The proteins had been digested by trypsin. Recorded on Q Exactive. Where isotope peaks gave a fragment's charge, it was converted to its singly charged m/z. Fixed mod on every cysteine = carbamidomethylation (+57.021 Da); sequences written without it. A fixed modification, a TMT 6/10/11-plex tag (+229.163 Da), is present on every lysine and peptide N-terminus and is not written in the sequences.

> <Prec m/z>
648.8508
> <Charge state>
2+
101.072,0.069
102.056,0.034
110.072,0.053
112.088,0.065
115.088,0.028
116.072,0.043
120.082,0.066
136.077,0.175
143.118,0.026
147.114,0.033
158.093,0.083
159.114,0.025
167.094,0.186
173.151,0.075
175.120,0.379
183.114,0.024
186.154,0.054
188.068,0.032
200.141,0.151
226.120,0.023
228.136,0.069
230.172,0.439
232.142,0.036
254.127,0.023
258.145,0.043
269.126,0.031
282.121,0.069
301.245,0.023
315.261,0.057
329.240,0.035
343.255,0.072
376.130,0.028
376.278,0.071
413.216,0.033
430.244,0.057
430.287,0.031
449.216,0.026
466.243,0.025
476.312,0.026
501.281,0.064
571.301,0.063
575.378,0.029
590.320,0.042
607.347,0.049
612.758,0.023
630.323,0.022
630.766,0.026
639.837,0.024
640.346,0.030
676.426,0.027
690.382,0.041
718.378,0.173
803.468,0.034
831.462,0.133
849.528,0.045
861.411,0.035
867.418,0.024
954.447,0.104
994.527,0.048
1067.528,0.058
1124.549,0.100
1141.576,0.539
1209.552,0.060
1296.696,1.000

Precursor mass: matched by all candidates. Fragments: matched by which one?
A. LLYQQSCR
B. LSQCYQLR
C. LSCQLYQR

Candidate C. Number of matched b and y ions: 3 for A, 6 for B and 10 for C.

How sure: high, 99%
Fragment annotation: Q immonium 101.072 | R-17 immonium 112.088 | Y immonium 136.077 | y1-17 158.093 | y1 175.120 | cleaved tag 230.172 | a1 315.261 | b1 343.255 | int SCQ 376.130 | b2 430.287 | y3-17 449.216 | y3 466.243 | b3 590.320 | a4 690.382 | b4 718.378 | a5 803.468 | b5 831.462 | y6 867.418 | y7 954.447 | b6 994.527 | p 1296.696